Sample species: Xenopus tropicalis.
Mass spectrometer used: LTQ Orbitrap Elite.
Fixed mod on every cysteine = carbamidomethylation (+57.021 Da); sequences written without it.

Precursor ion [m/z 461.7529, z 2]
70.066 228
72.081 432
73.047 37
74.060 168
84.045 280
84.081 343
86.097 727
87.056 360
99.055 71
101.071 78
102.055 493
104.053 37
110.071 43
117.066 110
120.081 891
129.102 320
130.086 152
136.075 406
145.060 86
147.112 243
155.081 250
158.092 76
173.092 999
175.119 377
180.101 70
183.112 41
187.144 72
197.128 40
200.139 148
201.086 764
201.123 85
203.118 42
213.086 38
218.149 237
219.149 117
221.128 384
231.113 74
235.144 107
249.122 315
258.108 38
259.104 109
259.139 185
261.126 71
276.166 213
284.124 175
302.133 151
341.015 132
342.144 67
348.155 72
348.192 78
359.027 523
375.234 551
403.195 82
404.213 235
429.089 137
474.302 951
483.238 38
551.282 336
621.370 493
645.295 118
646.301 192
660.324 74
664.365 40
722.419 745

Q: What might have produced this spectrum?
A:
* AQ(deam)TFVVTR (confidence 0.99)

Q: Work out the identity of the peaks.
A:
mz,ion
173.092,a2
474.302,y4
120.081,imm. F
201.086,b2
722.419,y6
375.234,y3
621.370,y5
72.081,imm. V
221.128,int TF-CO
175.119,y1
249.122,int TF
276.166,y2
259.139,y2-NH3
284.124,b3-H2O
74.060,imm. T
302.133,b3
201.123,int VT
348.192,int TFV
158.092,y1-NH3
231.113,int TF-H2O
183.112,int VT-H2O

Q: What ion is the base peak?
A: At m/z 173.092: a2, corresponding to the first 2 residues (AQ), charge 1+, minus CO.

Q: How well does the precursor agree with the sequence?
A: The theoretical value, m/z 461.7533, yields a relative error of -0.8 ppm.

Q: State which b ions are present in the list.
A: b2 and b3.

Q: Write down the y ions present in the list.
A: y1, y2, y3, y4, y5 and y6.